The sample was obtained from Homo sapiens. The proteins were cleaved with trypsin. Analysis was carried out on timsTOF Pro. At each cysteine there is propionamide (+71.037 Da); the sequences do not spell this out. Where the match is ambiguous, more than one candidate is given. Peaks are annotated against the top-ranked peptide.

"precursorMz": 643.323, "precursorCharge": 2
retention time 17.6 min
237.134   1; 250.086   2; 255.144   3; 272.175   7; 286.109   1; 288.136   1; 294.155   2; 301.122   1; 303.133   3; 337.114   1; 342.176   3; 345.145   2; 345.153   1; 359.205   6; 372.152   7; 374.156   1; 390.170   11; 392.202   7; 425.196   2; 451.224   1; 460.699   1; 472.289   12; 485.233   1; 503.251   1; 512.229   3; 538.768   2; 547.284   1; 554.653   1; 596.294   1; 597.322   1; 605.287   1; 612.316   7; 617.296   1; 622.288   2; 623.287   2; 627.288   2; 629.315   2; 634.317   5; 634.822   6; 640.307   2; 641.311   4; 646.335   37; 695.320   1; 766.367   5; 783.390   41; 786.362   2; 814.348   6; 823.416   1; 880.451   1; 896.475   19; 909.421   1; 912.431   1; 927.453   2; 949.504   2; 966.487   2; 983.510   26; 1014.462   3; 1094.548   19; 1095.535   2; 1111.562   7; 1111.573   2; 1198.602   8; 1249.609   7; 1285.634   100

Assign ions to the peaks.
272.175 = y2 | 359.205 = y3 | 472.289 = y4 | 646.335 = y5 | 783.390 = y6 | 392.202 = y6²⁺ | 896.475 = y7 | 983.510 = y8 | 1111.573 = y9 | 1198.602 = y10 | 303.133 = b3 | 503.251 = b5 | 640.307 = b6 | 814.348 = b7 | 927.453 = b8 | 1014.462 = b9 | 255.144 = y2-NH3 | 342.176 = y3-NH3 | 629.315 = y5-NH3 | 766.367 = y6-NH3 | 966.487 = y8-NH3 | 1094.548 = y9-NH3 | 547.284 = y9-H2O²⁺ | 372.152 = b4-H2O | 485.233 = b5-H2O | 622.288 = b6-H2O | 623.287 = b6-NH3 | 909.421 = b8-H2O | 612.316 = a6 | 786.362 = a7 | 634.317 = prec-H2O²⁺ | 1285.634 = prec | 288.136 = int. CL | 425.196 = int. LHC | 512.229 = int. SLHC | 634.822 = prec-H2O²⁺ 13C

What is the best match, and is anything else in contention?
SSQSLHCLSPR [high]

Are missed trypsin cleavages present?
Zero.

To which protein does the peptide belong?
Copine-6 (CPNE6, O95741), residues 322 to 332.